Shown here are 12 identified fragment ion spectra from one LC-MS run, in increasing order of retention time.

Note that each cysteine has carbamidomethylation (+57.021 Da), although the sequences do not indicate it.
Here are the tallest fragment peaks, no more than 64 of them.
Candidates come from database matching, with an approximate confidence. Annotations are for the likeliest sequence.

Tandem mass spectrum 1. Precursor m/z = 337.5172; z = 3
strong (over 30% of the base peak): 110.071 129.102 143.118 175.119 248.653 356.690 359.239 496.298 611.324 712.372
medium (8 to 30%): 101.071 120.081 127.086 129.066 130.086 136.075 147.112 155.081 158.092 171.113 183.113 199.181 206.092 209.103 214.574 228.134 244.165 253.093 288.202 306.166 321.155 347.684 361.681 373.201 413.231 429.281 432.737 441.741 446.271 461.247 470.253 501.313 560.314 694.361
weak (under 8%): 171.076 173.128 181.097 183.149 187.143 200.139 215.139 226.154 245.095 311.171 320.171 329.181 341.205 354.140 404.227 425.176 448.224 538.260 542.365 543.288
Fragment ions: 101.071 a2, 110.071 imm H, 129.066 b2, 143.118 internal GL-CO, 158.092 a3, 171.113 internal GL, 175.119 y1, 187.143 internal LT-CO, 209.103 internal HA, 215.139 internal LT, 228.134 internal GGL, 248.653 y4++, 253.093 internal DH, 288.202 y2, 306.166 y5++, 329.181 internal GGLT, 347.684 y6-H2O++, 354.140 internal TDH, 356.690 y6++, 359.239 y3, 404.227 y7-H2O++, 413.231 y7++, 425.176 internal TDHA, 432.737 y8-H2O++, 441.741 y8++, 461.247 y9-H2O++, 470.253 y9++, 496.298 y4, 611.324 y5, 694.361 y6-H2O, 712.372 y6
Likeliest peptide: AGGLTDHAIR
Match confidence: 99%
Chemical formula: C42H71N15O14
Calculated mass: 1009.5305 Da
Precursor mass error: -0.7 ppm

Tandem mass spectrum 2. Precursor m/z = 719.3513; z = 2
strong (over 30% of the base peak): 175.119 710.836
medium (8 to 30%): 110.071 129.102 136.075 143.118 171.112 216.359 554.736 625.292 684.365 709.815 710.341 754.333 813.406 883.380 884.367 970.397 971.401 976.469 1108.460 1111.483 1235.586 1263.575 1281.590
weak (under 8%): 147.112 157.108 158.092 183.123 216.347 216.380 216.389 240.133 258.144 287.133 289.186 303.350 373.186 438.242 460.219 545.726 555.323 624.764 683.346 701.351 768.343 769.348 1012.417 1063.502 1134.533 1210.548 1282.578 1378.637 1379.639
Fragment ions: 136.075 imm Y, 143.118 internal AV-CO, 157.108 y1-H2O, 158.092 y1-NH3, 171.112 internal AV, 175.119 y1, 287.133 y2-NH3, 555.323 b5, 625.292 y5, 684.365 b6, 710.341 prec-H2O++, 710.836 prec-NH3++, 754.333 y6, 813.406 b7, 883.380 y7, 976.469 b8, 1012.417 y8, 1063.502 b9, 1111.483 y9, 1134.533 b10, 1210.548 y10, 1235.586 a11, 1263.575 b11, 1281.590 y11
Likeliest peptide: RAVVEEEYSAER
Match confidence: 99%
Chemical formula: C60H96N18O23
Calculated mass: 1436.6896 Da
Precursor mass error: -1.1 ppm

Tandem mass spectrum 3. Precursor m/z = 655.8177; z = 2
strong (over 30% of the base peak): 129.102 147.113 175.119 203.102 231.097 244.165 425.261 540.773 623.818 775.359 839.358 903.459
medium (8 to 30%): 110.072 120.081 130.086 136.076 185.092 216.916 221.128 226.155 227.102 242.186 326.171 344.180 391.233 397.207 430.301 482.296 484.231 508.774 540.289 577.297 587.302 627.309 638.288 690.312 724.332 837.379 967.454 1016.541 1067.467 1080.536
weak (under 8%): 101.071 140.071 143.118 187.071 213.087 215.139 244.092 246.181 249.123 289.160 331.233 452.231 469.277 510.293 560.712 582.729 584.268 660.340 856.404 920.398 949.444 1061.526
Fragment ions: 120.081 imm F, 129.102 y1-H2O, 130.086 y1-NH3, 147.113 y1, 187.071 internal GE, 203.102 a2, 213.087 b2-H2O, 226.155 y2-H2O, 231.097 b2, 242.186 internal LK, 244.165 y2, 326.171 b3-H2O, 344.180 b3, 391.233 y3, 452.231 y8-CH4SO++, 484.231 y8++, 508.774 y9-CH4SO++, 540.773 y9++, 577.297 y5, 587.302 b5, 623.818 prec-CH4SO++, 724.332 y6, 775.359 y7-CH4SO, 839.358 y7, 856.404 b8-CH4SO, 903.459 y8-CH4SO, 920.398 b8, 949.444 y8-H2O, 967.454 y8, 1016.541 y9-CH4SO, 1067.467 b9, 1080.536 y9
Likeliest peptide: TELKDM[Oxidation]GEFPK
Match confidence: 99%
Chemical formula: C57H91N13O20S
Calculated mass: 1309.6224 Da
Precursor mass error: -1.2 ppm

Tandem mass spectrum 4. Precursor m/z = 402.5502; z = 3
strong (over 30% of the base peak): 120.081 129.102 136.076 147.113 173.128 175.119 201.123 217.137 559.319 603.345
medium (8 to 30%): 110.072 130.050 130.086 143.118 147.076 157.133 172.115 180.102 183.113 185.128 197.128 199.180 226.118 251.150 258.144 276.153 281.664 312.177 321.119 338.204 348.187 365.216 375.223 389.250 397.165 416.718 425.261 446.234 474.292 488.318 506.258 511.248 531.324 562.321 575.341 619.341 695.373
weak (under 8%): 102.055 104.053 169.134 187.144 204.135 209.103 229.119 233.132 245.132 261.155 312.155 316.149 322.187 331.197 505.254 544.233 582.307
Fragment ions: 104.053 imm M, 110.072 imm H, 129.102 y1-H2O, 130.086 y1-NH3, 136.076 imm Y, 147.113 y1, 197.128 b2-CH4SO, 233.132 a2, 261.155 y2, 348.187 y3, 416.718 y7++, 511.248 y4, 582.307 b5, 695.373 y6
Likeliest peptide: LM[Oxidation]IHALYSNK
Match confidence: 99%
Chemical formula: C54H88N14O15S
Calculated mass: 1204.6274 Da
Precursor mass error: +1.1 ppm

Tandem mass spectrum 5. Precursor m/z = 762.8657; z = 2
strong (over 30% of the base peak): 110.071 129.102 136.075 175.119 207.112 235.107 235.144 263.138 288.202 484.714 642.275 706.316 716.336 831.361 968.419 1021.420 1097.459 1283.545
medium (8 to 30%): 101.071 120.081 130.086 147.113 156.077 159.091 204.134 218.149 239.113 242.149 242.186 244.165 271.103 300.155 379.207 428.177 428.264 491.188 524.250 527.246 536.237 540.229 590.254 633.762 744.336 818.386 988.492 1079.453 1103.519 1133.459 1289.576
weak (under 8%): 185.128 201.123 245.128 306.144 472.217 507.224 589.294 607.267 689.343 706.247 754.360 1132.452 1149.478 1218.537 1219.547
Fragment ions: 110.071 imm H, 120.081 imm F, 136.075 imm Y, 159.091 imm W, 175.119 y1, 207.112 internal SF-CO, 235.107 internal SF, 242.186 b2, 428.264 b3, 484.714 y8++, 540.229 y9-H2O++, 633.762 y10-NH3++, 642.275 y10++, 706.316 y11++, 716.336 y6, 831.361 y7, 968.419 y8, 1079.453 y9-H2O, 1097.459 y9, 1283.545 y10
Likeliest peptide: IKWEHDGSFSYR
Match confidence: 99%
Chemical formula: C70H97N19O20
Calculated mass: 1523.7157 Da
Precursor mass error: +0.7 ppm

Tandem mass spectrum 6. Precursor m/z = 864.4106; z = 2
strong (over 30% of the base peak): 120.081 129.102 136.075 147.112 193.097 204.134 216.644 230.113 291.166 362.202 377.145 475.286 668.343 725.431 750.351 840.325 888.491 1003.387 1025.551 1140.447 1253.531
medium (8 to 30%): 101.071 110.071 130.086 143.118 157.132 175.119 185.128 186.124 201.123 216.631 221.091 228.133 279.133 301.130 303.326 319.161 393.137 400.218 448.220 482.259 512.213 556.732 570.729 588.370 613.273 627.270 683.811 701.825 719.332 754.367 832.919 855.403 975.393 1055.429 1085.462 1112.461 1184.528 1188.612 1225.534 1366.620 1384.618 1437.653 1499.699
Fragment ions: 110.071 imm H, 120.081 imm F, 129.102 y1-H2O, 130.086 y1-NH3, 136.075 imm Y, 147.112 y1, 157.132 internal LA-CO, 185.128 internal LA, 186.124 y2-H2O, 193.097 a2, 204.134 y2, 221.091 b2, 291.166 y3, 301.130 internal YH, 362.202 y4, 393.137 b4, 475.286 y5, 570.729 b9++, 588.370 y6, 627.270 b10++, 668.343 y11++, 683.811 b11++, 719.332 b12++, 725.431 y7, 754.367 y13++, 840.325 b7, 855.403 prec-H2O++, 888.491 y8, 975.393 a8, 1003.387 b8, 1025.551 y9, 1112.461 a9, 1140.447 b9, 1188.612 y10, 1225.534 a10, 1253.531 b10, 1366.620 b11, 1437.653 b12
Likeliest peptide: GYGDFYHYHLLASGK
Match confidence: 99%
Chemical formula: C82H110N20O22
Calculated mass: 1726.8104 Da
Precursor mass error: -2.1 ppm

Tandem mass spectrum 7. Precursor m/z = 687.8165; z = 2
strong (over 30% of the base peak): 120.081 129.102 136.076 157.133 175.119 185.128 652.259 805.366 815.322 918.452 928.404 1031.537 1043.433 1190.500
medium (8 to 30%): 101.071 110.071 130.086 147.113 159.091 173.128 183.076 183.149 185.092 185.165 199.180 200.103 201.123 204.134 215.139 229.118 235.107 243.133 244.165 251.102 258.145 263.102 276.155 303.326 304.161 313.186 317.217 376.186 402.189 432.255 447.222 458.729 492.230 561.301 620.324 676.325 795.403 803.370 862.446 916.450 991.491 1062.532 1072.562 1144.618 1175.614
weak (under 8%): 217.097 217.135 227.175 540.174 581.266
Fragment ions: 120.081 imm F, 129.102 y1-H2O, 130.086 y1-NH3, 136.076 imm Y, 147.113 y1, 157.133 a2, 185.128 b2, 201.123 internal DL-CO, 229.118 internal DL, 235.107 internal FD-CO, 258.145 y2-H2O, 263.102 internal FD, 276.155 y2, 376.186 internal IFD, 447.222 b4, 492.230 y4, 540.174 internal YCTD, 652.259 y5, 815.322 y6, 928.404 y7, 1043.433 y8, 1190.500 y9
Likeliest peptide: AIFDLYCTDEK
Match confidence: 99%
Chemical formula: C61H91N13O21S
Calculated mass: 1373.6173 Da
Precursor mass error: +0.8 ppm

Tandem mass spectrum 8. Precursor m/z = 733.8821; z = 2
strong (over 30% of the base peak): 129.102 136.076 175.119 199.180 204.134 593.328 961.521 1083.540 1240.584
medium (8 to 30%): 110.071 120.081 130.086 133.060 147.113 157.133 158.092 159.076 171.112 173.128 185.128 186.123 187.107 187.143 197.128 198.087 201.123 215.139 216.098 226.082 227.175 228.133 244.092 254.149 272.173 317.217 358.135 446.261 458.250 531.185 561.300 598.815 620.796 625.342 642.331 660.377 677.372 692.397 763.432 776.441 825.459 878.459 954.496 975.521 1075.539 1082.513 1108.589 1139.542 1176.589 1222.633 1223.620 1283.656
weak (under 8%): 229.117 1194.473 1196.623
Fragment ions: 120.081 imm F, 129.102 y1-H2O, 130.086 y1-NH3, 147.113 y1, 186.123 y2-H2O, 187.107 y2-NH3, 198.087 internal TGG-H2O, 199.180 a2, 204.134 y2, 216.098 internal TGG, 227.175 b2, 317.217 y3, 446.261 y4, 593.328 y5, 620.796 y12++, 692.397 y6, 763.432 y7, 878.459 y8, 1075.539 y11-CH4SO, 1082.513 y10, 1139.542 y11, 1176.589 y12-CH4SO, 1240.584 y12
Likeliest peptide: LITGGM[Oxidation]DAVFEIGK
Match confidence: 99%
Chemical formula: C65H107N15O21S
Calculated mass: 1465.7487 Da
Precursor mass error: +0.7 ppm

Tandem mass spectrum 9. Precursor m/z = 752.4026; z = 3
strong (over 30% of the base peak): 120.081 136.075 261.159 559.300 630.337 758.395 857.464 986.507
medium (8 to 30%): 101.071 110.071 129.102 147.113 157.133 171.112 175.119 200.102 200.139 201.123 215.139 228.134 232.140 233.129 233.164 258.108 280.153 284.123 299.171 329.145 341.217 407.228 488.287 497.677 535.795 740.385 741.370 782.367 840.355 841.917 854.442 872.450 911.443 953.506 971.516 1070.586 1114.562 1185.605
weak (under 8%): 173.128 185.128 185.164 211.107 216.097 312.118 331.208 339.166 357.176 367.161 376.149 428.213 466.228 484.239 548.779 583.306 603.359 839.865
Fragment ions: 101.071 imm Q, 120.081 imm F, 171.112 internal VA, 173.128 internal TV-CO, 175.119 y1, 200.102 internal AQ, 200.139 internal IN-CO, 201.123 internal TV, 228.134 internal IN, 232.140 y2, 233.164 a2, 258.108 internal QE, 261.159 b2, 280.153 y5++, 284.123 internal PEG, 299.171 internal VAQ, 329.145 internal AQE, 331.208 y3, 339.166 internal QEV-H2O, 341.217 internal LIN, 357.176 internal QEV, 428.213 internal VAQE, 484.239 internal PEGTV, 488.287 b4, 548.779 y10-H2O++, 559.300 y5, 583.306 internal PEGTVV, 630.337 y6, 741.370 y7-NH3, 758.395 y7, 854.442 b8-H2O, 857.464 y8, 872.450 b8, 953.506 b9-H2O, 971.516 b9, 986.507 y9, 1070.586 b10, 1114.562 y10, 1185.605 y11
Likeliest peptide: FLINPEGTVVAQEVQAPMVGR
Match confidence: 99%
Chemical formula: C100H163N27O30S
Calculated mass: 2254.1780 Da
Precursor mass error: +3.5 ppm

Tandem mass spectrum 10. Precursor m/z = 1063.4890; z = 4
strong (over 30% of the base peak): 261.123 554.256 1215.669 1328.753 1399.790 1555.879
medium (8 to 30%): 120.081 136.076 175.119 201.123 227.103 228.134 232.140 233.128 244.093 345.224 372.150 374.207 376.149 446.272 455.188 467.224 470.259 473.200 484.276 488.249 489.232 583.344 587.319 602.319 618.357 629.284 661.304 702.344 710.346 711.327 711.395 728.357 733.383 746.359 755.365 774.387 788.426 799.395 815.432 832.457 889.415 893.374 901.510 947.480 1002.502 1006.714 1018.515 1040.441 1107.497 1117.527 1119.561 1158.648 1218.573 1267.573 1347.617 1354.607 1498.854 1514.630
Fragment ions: 120.081 imm F, 136.076 imm Y, 175.119 y1, 201.123 a2, 467.224 y3, 489.232 b4, 602.319 b5, 661.304 y5, 774.387 y6, 815.432 b7, 889.415 y7, 1002.502 y8, 1117.527 y9, 1218.573 y10, 1347.617 y11
Likeliest peptide: LDPYLNVDPGTMSPFEHGEVFVTDDGAETDLDLGHYER
Match confidence: 90%
Chemical formula: C187H272N46O66S
Calculated mass: 4249.9062 Da
Precursor mass error: +4.9 ppm

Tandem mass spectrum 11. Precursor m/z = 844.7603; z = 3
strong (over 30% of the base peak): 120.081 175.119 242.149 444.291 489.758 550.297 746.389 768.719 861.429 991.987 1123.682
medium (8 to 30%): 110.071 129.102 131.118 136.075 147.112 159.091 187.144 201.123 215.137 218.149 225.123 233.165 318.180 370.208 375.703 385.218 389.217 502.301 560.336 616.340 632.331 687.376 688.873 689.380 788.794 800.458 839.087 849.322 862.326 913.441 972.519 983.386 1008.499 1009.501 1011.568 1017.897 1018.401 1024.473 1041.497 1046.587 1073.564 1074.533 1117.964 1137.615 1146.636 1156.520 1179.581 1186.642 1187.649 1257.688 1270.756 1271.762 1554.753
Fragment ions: 120.081 imm F, 159.091 imm W, 175.119 y1, 201.123 a2, 385.218 b3, 489.758 b9++, 550.297 y4, 632.331 b11++, 688.873 b12++, 689.380 b12++ 13C, 746.389 b13++, 768.719 y19+++, 839.087 prec-NH3+++, 913.441 y7, 991.987 b17++, 1024.473 y8-NH3, 1041.497 y8, 1074.533 y18++, 1156.520 y9, 1179.581 b20++, 1554.753 y12
Likeliest peptide: IDRPGARPDWVLDQTFDLFDR
Match confidence: 90%
Chemical formula: C114H170N32O34
Calculated mass: 2531.2557 Da
Precursor mass error: +1.3 ppm

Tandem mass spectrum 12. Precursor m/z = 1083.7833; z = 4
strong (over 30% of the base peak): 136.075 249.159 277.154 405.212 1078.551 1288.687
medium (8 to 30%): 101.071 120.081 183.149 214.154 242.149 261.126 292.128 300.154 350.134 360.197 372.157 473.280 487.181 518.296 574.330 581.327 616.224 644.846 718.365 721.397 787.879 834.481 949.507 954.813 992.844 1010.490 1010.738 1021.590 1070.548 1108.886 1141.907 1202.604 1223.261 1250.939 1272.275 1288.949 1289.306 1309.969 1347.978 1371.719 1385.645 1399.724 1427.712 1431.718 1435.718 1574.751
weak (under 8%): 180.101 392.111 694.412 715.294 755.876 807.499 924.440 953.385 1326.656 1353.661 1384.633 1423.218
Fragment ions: 101.071 imm Q, 120.081 imm F, 136.075 imm Y, 214.154 internal IQ-CO, 242.149 internal IQ, 249.159 a2, 261.126 internal LM[Oxidation], 277.154 b2, 360.197 y3, 473.280 y4, 574.330 y5, 644.846 y11++, 718.365 y12++, 721.397 y6, 834.481 y7, 949.507 y8, 954.813 y24+++, 1078.551 y9, 1288.687 y11, 1371.719 y12-CH4SO, 1399.724 y24-CH4SO++, 1431.718 y24++, 1435.718 y12
Likeliest peptide: IYELM[Oxidation]NAVDEYIPEPVRETDKDFLM[Oxidation]PIEDIFTIQGR
Match confidence: 90%
Chemical formula: C194H299N45O63S2
Calculated mass: 4331.1018 Da
Precursor mass error: +0.5 ppm

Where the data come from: Sample conditions: organism: microbial mat metagenome (Epsilon- and Gammaproteobacteria); material: filamentous microbial biofilm; setting: shallow-water marine gas vent, about 3 m depth; extract: total protein, Laemmli buffer and urea, in-gel trypsin digest; method: label-free nanoLC-MS/MS, C18, Q Exactive HF, data-dependent acquisition. For digestion, trypsin was used.